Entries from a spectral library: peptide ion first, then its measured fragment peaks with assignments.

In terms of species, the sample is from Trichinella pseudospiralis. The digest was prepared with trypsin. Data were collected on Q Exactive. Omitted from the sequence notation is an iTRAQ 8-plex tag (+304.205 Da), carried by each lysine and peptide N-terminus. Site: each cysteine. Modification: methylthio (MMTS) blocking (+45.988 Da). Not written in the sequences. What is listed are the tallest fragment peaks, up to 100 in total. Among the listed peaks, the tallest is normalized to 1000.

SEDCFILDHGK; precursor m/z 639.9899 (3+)
* 101.0710 , 62
* 102.0551 , 133 (Imm-E)
* 103.0542 , 48
* 103.0880 , 63
* 110.0713 , 1000 (Imm-H)
* 122.0089 , 127
* 127.0863 , 45
* 129.1020 , 51
* 130.0655 , 24
* 130.0860 , 28
* 133.0895 , 42
* 136.0755 , 336
* 139.0862 , 72
* 141.0927 , 275
* 141.1022 , 58
* 143.1002 , 218
* 145.0997 , 329
* 145.1094 , 58
* 147.1091 , 300
* 153.1066 , 108
* 158.0808 , 41
* 159.0910 , 62
* 159.1035 , 162
* 160.0873 , 76
* 160.1150 , 51
* 161.1098 , 80
* 162.0941 , 125
* 163.0974 , 282
* 163.1106 , 210
* 165.1171 , 52
* 166.1011 , 198
* 173.1100 , 61
* 174.1304 , 23
* 175.1185 , 109
* 183.1132 , 28
* 183.1489 , 81
* 187.0890 , 26
* 188.1097 , 24
* 189.1050 , 25
* 195.0867 , 51
* 201.1806 , 536
* 203.1830 , 470
* 205.1894 , 83
* 211.1429 , 52
* 215.1203 , 26
* 217.0817 , 27
* 219.1902 , 400
* 221.1943 , 283
* 223.2000 , 58
* 225.0976 , 67
* 253.0935 , 95
* 259.0923 , 56
* 274.6854 , 47
* 303.1932 , 23
* 304.2228 , 52
* 305.2059 , 224 (tag ion)
* 323.1948 , 282 (y3++)
* 341.1924 , 23
* 366.1727 , 42 (internal-LDH)
* 371.7114 , 26 (y4-H2O++)
* 374.2278 , 95
* 380.7114 , 63 (y4++)
* 392.2376 , 65 (b1)
* 418.2914 , 215
* 420.2316 , 25
* 425.2055 , 23
* 427.2086 , 47
* 434.2484 , 46
* 437.2538 , 27 (y5++)
* 440.2739 , 25
* 444.2498 , 23
* 451.3120 , 391 (y1)
* 487.3128 , 71
* 505.3259 , 80
* 508.3327 , 449 (y2)
* 521.2799 , 77 (b2)
* 522.2900 , 26
* 533.3135 , 27
* 535.2601 , 84
* 540.2276 , 22
* 548.3616 , 47
* 564.3948 , 61
* 636.3070 , 431 (b3)
* 645.3888 , 225 (y3)
* 705.3249 , 73
* 757.3104 , 58 (a4)
* 760.4188 , 95 (y4)
* 774.5282 , 91
* 785.3007 , 335 (b4)
* 843.5347 , 24
* 852.4001 , 44
* 861.5629 , 89
* 873.5093 , 79 (y5)
* 904.3688 , 103 (a5)
* 932.3717 , 326 (b5)
* 974.6526 , 138
* 1017.4634 , 28
* 1045.4552 , 134 (b6)
* 1139.6421 , 103
* 1273.5524 , 88 (b8)
Probability correct: 0.99

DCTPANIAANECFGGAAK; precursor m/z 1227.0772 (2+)
* 126.0547 , 29
* 138.0544 , 124
* 141.0927 , 271
* 141.1021 , 63 (internal-PA-CO)
* 143.1012 , 135
* 145.0996 , 273
* 145.1092 , 63
* 147.1087 , 286
* 159.1032 , 94
* 163.1097 , 50
* 169.0966 , 35 (internal-PA)
* 187.0711 , 28
* 188.1086 , 27
* 201.1816 , 469
* 203.1826 , 411
* 204.0863 , 99
* 219.1923 , 275
* 221.1931 , 247
* 244.0916 , 44 (internal-NE)
* 259.0915 , 51
* 261.0978 , 33
* 283.1385 , 168 (internal-PAN)
* 302.1612 , 29
* 304.1683 , 29
* 305.2052 , 102
* 322.2342 , 54
* 368.2293 , 29
* 396.2214 , 52 (internal-PANI)
* 418.2927 , 51
* 419.2337 , 100
* 420.2336 , 1000 (b1)
* 432.2188 , 44
* 451.3112 , 529 (y1)
* 489.2539 , 107
* 522.3508 , 253 (y2)
* 533.2524 , 43
* 541.2344 , 106 (a2)
* 569.2283 , 365 (b2)
* 590.3003 , 114
* 593.3860 , 89 (y3)
* 626.2535 , 132
* 642.2787 , 215 (a3)
* 650.4092 , 112 (y4)
* 652.2599 , 167 (b3-H2O)
* 670.2770 , 628 (b3)
* 671.2710 , 90
* 707.4274 , 200 (y5)
* 725.8249 , 39
* 838.3654 , 140 (b5)
* 854.4894 , 112 (y6)
* 924.4152 , 86 (a6)
* 952.4073 , 518 (b6)
* 1003.4868 , 109 (y7)
* 1022.4756 , 35
* 1037.4918 , 54 (a7)
* 1065.4895 , 369 (b7)
* 1136.5341 , 206 (b8)
* 1207.5656 , 119 (b9)
* 1219.5542 , 43
* 1246.5747 , 117 (y9)
* 1317.5974 , 103 (y10)
* 1321.6202 , 41 (b10)
* 1388.6534 , 135 (y11)
* 1390.6223 , 36
* 1450.6316 , 42 (b11)
* 1783.8560 , 48 (y15)
* 2148.9358 , 50
Probability correct: 0.99

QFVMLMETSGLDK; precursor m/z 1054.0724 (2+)
* 101.0711 , 33 (Imm-Q)
* 103.0879 , 27
* 104.0526 , 71 (Imm-M)
* 110.0711 , 115
* 126.0545 , 242
* 129.1017 , 34
* 136.0751 , 137
* 138.0444 , 25
* 138.0543 , 335
* 139.0859 , 146
* 141.0925 , 229
* 141.1020 , 91
* 143.0993 , 281
* 143.1085 , 78
* 144.0650 , 106
* 145.0995 , 226
* 145.1090 , 177
* 147.1086 , 294
* 149.1158 , 114
* 157.0965 , 74
* 159.0917 , 24
* 159.1028 , 137
* 161.1097 , 130
* 162.0938 , 65
* 163.0971 , 72
* 163.1104 , 110
* 165.1172 , 72
* 166.1010 , 80
* 167.0803 , 23
* 168.0646 , 111
* 170.0995 , 54
* 175.1182 , 56
* 186.0751 , 134
* 186.1024 , 26
* 188.1093 , 83
* 188.1504 , 27
* 201.1823 , 795
* 202.1828 , 69
* 203.1827 , 419
* 204.0860 , 271
* 205.1890 , 223
* 219.1926 , 497
* 221.1932 , 285
* 223.1999 , 124
* 226.1179 , 25
* 229.1177 , 27 (internal-LD)
* 233.0947 , 31
* 245.1302 , 32 (internal-ML)
* 247.1436 , 33 (internal-FV)
* 259.0917 , 27
* 304.2257 , 22
* 305.2081 , 321 (tag ion)
* 322.2329 , 68
* 323.2155 , 100
* 362.1511 , 76
* 405.2706 , 142 (a1)
* 418.2926 , 75
* 432.2642 , 29
* 433.2663 , 1000 (b1)
* 450.3096 , 24
* 451.3130 , 807 (y1)
* 518.3231 , 27
* 548.3631 , 64
* 552.3382 , 275 (a2)
* 563.3144 , 24 (b2-NH3)
* 566.3387 , 196 (y2)
* 580.3344 , 622 (b2)
* 602.3026 , 23
* 620.3269 , 23
* 651.4102 , 154 (a3)
* 678.3997 , 58
* 679.4028 , 645 (b3)
* 736.4542 , 102 (y4)
* 737.4464 , 26
* 782.4441 , 68 (a4)
* 810.4423 , 514 (b4)
* 823.4846 , 103 (y5)
* 887.9573 , 24
* 895.5352 , 27 (a5)
* 922.5257 , 22
* 923.5255 , 383 (b5)
* 936.4175 , 39
* 993.4788 , 30
* 1045.5424 , 29 (prec-NH3++)
* 1046.0464 , 50 (prec-NH3++ 13C)
* 1106.5676 , 24
* 1183.6018 , 149 (b7)
* 1184.6082 , 195 (y8)
* 1266.6206 , 33 (b8-H2O)
* 1284.6587 , 55 (b8)
* 1297.6807 , 94 (y9)
* 1428.7386 , 105 (b10)
* 1527.7794 , 24 (y11)
* 1656.8241 , 63 (b12)
* 1674.8533 , 64 (y12)
* 1675.8436 , 76 (y12 13C)
* 1785.9017 , 28
* 1802.9316 , 129
* 1803.9570 , 112
* 1804.9113 , 71
Probability correct: 0.99

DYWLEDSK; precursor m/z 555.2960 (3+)
* 102.0546 , 138 (Imm-E)
* 130.0493 , 21
* 130.0646 , 354
* 130.0857 , 23
* 132.0800 , 114
* 136.0752 , 423 (Imm-Y)
* 141.0925 , 99
* 141.1024 , 146
* 143.1002 , 111
* 145.0998 , 102
* 147.1087 , 144
* 159.0910 , 985 (Imm-W)
* 159.1021 , 39
* 161.1105 , 22
* 163.0967 , 25
* 163.1103 , 69
* 164.7201 , 22
* 169.0760 , 23
* 169.0961 , 22
* 170.0585 , 23
* 175.0692 , 26
* 187.0859 , 180
* 199.0708 , 29
* 201.1823 , 440
* 203.1832 , 240
* 215.1381 , 38 (internal-LE-CO)
* 219.1929 , 304
* 221.1929 , 172
* 227.0647 , 38
* 230.0795 , 26
* 233.1311 , 28
* 243.1330 , 73 (internal-LE)
* 247.1071 , 37
* 253.1075 , 25
* 255.1466 , 24
* 305.2074 , 112 (tag ion)
* 310.2043 , 107
* 318.1535 , 22
* 322.2359 , 31
* 420.2344 , 1000 (b1)
* 434.2495 , 244
* 451.3128 , 428 (y1)
* 522.3481 , 119
* 533.3182 , 306
* 538.3439 , 246 (y2)
* 582.2955 , 26
* 583.2964 , 680 (b2)
* 619.4032 , 182
* 632.3879 , 245
* 640.3202 , 89
* 653.3745 , 197 (y3)
* 725.3874 , 124
* 741.3813 , 264 (a3)
* 764.4045 , 34 (y4-H2O)
* 769.3751 , 339 (b3)
* 782.4106 , 170 (y4)
* 795.4522 , 84
* 878.4884 , 111
* 882.4490 , 40 (b4)
* 896.4839 , 31
Probability correct: 0.99